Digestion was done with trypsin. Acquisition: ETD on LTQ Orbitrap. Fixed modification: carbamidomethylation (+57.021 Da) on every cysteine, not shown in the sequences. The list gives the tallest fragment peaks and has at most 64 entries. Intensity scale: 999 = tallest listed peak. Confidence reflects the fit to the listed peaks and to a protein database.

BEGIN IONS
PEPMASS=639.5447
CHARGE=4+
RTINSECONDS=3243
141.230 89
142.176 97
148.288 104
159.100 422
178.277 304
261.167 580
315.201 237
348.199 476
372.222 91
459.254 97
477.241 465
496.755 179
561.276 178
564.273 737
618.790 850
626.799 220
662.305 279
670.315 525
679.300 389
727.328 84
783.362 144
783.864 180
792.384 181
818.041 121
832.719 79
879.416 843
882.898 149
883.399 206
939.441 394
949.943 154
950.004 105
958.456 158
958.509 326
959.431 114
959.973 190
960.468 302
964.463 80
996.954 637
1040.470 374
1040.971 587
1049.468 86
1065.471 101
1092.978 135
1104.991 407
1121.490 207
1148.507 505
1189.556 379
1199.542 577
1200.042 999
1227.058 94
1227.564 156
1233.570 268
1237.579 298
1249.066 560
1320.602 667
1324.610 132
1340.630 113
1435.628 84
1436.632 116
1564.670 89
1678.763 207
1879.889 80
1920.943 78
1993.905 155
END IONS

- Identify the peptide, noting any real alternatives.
  SRSESDLSQPESDEEGYALSGRR
Reliability: 99%

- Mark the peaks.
  159.10 z1, 315.20 z2, 372.22 z3, 459.25 z4, 496.76 z9^2, 561.28 z10^2, 618.79 z11^2, 662.31 z12^2, 882.90 z16^2, 939.44 z17^2, 996.95 z18^2, 1040.47 z19^2, 1104.99 z20^2, 1148.51 z21^2, 818.04 z22^3, 261.17 c2, 348.20 c3, 477.24 c4, 564.27 c5, 679.30 c6, 792.38 c7, 879.42 c8, 1233.57 c11, 1320.60 c12, 1435.63 c13, 1564.67 c14, 1049.47 c19^2, 1092.98 c20^2, 1121.49 c21^2, 1199.54 c22^2, 1237.58 z11+H, 1324.61 z12+H, 1678.76 z15+H, 1993.91 z18+H, 883.40 z16^2 M+1, 1040.97 z19^2 M+1, 1200.04 c22^2 M+1, 1436.63 c13 M+1

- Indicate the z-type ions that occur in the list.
  z1, z2, z3, z4, z9, z10, z11, z12, z16, z17, z18, z19, z20, z21 and z22.

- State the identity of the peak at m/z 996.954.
  At m/z 996.954: z18^2, corresponding to the last 18 residues (DLSQPESDEEGYALSGRR), charge 2+.

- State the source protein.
  HECT-type E3 ubiquitin transferase (Herc1, E9PZP8), residues 1510 to 1532.

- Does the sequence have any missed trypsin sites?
  Cleavage was missed after R2 and R22, for a total of 2.